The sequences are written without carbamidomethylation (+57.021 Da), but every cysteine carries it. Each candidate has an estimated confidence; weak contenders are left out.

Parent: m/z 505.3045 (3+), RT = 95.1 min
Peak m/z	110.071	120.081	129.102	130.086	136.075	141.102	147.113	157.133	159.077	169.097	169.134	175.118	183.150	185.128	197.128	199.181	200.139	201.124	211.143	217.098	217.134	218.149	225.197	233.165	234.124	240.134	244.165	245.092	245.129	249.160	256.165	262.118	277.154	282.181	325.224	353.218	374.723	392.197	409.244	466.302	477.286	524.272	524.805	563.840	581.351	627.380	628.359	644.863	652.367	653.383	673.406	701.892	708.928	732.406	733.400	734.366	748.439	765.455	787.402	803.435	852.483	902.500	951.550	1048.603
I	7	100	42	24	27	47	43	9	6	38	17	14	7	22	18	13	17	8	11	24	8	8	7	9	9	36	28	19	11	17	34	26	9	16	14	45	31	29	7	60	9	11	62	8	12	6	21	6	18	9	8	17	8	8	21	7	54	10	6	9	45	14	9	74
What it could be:
* PAALIPVSIKDYVK	very high
Chemical formula: C72H120N16O19; Bond coverage: 12 of 13; Source protein: Putative beta-lactamase-inhibitor-like PepSY-like domain-containing protein (DW712_03975, A0A412PG18); Location: 91-104; Measured neutral mass: 1512.892 Da; Peptide ends: one end was not made by the enzyme; Stretches of unproven order: Y12-V13
Peak labels: y1 147.113 | y3 409.244 | y4 524.272 | y5 652.367 | y6 765.455 | y7 852.483 | y8 951.550 | y9 1048.603 | y9^2 524.805 | y10^2 581.351 | y12^2 673.406 | y13^2 708.928 | b2 169.097 | b3 240.134 | b4 353.218 | b5 466.302 | y1-H2O 129.102 | y1-NH3 130.086 | a2 141.102 | a4 325.224 | internal AL-CO 157.133 | internal PV-CO 169.134 | internal IP-CO 183.150 | internal AL 185.128 | internal PV 197.128 | internal SI 201.124 | internal IP 211.143 | internal AAL 256.165 | immonium Y 136.075

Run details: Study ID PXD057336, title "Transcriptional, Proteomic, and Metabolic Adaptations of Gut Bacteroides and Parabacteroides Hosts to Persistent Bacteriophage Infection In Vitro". The protease here was trypsin. Acquisition: HCD on Orbitrap Exploris 480.